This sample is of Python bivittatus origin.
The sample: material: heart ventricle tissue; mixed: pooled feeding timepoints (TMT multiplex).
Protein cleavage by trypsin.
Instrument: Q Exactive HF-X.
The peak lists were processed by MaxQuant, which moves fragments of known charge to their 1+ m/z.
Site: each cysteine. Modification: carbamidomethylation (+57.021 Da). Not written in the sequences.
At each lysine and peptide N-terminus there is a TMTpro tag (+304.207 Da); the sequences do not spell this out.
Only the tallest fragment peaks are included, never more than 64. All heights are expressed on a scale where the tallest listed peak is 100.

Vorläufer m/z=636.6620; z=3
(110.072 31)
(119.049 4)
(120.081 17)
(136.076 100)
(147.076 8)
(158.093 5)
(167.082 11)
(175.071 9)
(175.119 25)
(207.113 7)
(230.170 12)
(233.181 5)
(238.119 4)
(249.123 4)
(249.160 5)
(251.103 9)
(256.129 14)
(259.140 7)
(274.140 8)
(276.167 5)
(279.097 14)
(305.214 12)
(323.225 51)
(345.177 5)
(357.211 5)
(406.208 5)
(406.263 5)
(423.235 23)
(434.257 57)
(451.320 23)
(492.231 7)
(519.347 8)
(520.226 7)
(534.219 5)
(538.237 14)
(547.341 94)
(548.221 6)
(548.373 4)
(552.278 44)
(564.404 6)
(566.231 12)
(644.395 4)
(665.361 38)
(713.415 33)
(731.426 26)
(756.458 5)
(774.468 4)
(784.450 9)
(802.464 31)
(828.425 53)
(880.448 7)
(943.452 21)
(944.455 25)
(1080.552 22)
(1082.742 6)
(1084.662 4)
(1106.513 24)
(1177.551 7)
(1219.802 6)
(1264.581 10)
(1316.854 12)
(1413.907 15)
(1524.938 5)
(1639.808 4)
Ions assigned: 175.119 -> y1 +R, 276.167 -> y2 +T, 423.235 -> y3 +F, 552.278 -> y4 +E, 665.361 -> y5 +I, 828.425 -> y6 +Y, 943.452 -> y7 +D, 1106.513 -> y8 +Y, 1177.551 -> y9 +A, 1264.581 -> y10 +S, 434.257 -> b1 +E, 547.341 -> b2 +L, 644.395 -> b3 +P, 731.426 -> b4 +S, 802.464 -> b5 +A, 1080.552 -> b7 +YD, 158.093 -> y1-NH3, 259.140 -> y2-NH3, 406.208 -> y3-NH3, 713.415 -> b4-H2O, 784.450 -> b5-H2O, 406.263 -> a1, 519.347 -> a2, 774.468 -> a5, 238.119 -> internal PSA-H2O, 249.123 -> internal FT, 251.103 -> internal YD-CO, 256.129 -> internal PSA, 279.097 -> internal YD, 534.219 -> internal PSAYD, 120.081 -> Imm-F, 136.076 -> Imm-Y, 305.214 -> intact tag
Leading candidate: ELPSAYDYIEFTR
Confidence: 99%
Also possible: n/a
PTMs: only the fixed ones | Chemical formula: C82[13C]7H131N17[15N]2O27 | Precursor mass error: +0.2 ppm | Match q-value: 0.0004 | Protein match: Spectrin alpha chain, non-erythrocytic 1 (SPTAN1, A0A9F2WB58) | Location: 2493-2505 | Residues whose order the peaks leave open: none